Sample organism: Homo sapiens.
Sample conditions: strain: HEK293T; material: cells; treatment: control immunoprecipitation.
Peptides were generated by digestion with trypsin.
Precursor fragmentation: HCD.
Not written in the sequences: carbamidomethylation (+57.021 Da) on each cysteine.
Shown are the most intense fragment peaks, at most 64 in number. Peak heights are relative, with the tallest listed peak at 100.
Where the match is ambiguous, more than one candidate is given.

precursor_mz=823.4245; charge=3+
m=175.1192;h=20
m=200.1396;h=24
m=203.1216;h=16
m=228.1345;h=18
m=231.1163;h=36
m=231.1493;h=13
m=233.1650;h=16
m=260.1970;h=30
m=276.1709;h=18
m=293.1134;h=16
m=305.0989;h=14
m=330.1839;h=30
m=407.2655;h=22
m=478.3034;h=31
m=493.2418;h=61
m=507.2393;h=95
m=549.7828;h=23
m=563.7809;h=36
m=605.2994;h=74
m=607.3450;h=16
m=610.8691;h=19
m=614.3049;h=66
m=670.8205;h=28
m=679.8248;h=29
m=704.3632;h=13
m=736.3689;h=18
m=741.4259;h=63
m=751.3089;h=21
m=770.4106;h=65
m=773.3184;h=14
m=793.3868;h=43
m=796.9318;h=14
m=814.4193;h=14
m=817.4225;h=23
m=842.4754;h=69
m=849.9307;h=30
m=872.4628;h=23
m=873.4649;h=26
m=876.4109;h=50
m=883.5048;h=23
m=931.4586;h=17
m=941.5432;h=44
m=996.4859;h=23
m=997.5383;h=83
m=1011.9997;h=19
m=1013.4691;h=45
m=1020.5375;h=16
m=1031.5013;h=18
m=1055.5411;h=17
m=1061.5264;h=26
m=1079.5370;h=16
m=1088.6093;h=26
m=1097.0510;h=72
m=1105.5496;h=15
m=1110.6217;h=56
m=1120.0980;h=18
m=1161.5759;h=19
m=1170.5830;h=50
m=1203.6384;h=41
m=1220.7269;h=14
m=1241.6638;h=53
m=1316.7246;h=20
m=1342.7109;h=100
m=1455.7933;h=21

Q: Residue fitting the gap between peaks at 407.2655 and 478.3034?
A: Delta = 71.0379; match: alanine (A) (residue mass 71.0371).

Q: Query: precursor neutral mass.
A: 2467.252 Da, calculated as (m/z − 1.00728) × 3.

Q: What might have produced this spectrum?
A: KFAVEEGDHLTMLNIYEAFIK
Posterior probability: 99%

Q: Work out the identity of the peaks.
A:
200.1396 → int LN-CO
228.1345 → int LN
260.1970 → y2
276.1709 → b2
293.1134 → int YE
330.1839 → b3-NH3
407.2655 → y3
478.3034 → y4
507.2393 → b9++
563.7809 → b10++
605.2994 → b11-H2O++
607.3450 → y5
614.3049 → b11++
670.8205 → b12-H2O++
679.8248 → b12++
704.3632 → b6
736.3689 → b13++
770.4106 → y6
793.3868 → b14++
796.9318 → y13++
817.4225 → prec-H2O+++
849.9307 → b15++
876.4109 → b8
931.4586 → b16++
997.5383 → y8
1011.9997 → y17++
1013.4691 → b9
1031.5013 → b18++
1061.5264 → y18++
1097.0510 → y19++
1110.6217 → y9
1161.5759 → b20++
1170.5830 → y20++
1241.6638 → y10
1342.7109 → y11
1455.7933 → y12

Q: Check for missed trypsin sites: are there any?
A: 1 left uncut: after K1.